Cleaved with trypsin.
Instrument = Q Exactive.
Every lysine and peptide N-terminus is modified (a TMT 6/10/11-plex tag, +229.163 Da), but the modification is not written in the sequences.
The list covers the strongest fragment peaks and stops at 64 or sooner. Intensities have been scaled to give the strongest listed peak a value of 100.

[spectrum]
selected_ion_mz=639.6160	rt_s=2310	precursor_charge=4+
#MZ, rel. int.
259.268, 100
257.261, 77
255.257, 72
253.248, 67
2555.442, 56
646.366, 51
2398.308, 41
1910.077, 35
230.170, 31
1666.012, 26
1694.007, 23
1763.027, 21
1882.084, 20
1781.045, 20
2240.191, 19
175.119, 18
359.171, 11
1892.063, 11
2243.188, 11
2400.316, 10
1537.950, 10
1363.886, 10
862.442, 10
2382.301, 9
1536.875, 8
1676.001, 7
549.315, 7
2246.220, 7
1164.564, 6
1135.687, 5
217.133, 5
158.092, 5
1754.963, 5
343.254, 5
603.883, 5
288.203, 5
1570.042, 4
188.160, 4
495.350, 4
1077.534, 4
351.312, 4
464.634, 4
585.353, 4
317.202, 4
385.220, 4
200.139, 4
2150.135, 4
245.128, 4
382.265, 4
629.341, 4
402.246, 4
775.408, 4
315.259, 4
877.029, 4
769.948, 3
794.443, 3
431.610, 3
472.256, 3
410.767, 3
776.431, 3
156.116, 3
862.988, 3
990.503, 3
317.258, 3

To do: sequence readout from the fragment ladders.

The precursor's neutral mass is 2554.435 Da, given m/z 639.6160 and charge 4+.

y series | from C-terminus | start H2O + H+ (19.018):
y1 175.119: +156.101 = R
y2 288.203: +113.084 = L/I
y3 402.246: +114.043 = N
y4 549.315: +147.069 = F
y5 646.366: +97.051 = P
y6 775.408: +129.042 = E
y7 862.442: +87.034 = S
y8 990.503: +128.061 = Q
y9 1077.534: +87.031 = S
y10 1164.564: +87.030 = S
From the last y ion to the intact peptide (MH+): 1390.88 = residues not identified by this step

b ions, from the N-terminus, starting at a proton (1.007):
b1 317.202: +316.195 = S with the terminal +229.16
b? 1694.007: +1376.805 = residues not identified by this step
b? 1781.045: +87.038 = S
b? 1910.077: +129.032 = E

b 317.202 plus y 1164.564 differs from the neutral mass plus two protons by 1074.68 = residues not identified by this step

Putting the steps together: S[gap 1074.68]SSQSEPFNLR. This is not a full sequence. L stands for leucine or isoleucine, which have the same mass.

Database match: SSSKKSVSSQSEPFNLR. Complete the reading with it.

The gap of 1074.68 is SSK[TMT6plex]K[TMT6plex]SV, calculated 1074.680.
The peptide's calculated mass is 2554.432 Da.

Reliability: high, 99%
Matched peaks: 158.092 -> y1-NH3, 175.119 -> y1, 230.170 -> intact tag, 288.203 -> y2, 317.202 -> b1, 359.171 -> int. PFN, 385.220 -> y3-NH3, 402.246 -> y3, 431.610 -> b6+++, 464.634 -> b7+++, 472.256 -> int. PFNL, 549.315 -> y4, 629.341 -> y5-NH3, 646.366 -> y5, 775.408 -> y6, 794.443 -> b16+++, 862.442 -> y7, 990.503 -> y8, 1077.534 -> y9, 1164.564 -> y10, 1666.012 -> a10, 1676.001 -> b10-H2O, 1694.007 -> b10, 1763.027 -> b11-H2O, 1781.045 -> b11, 1882.084 -> a12, 1892.063 -> b12-H2O, 1910.077 -> b12, 2555.442 -> precursor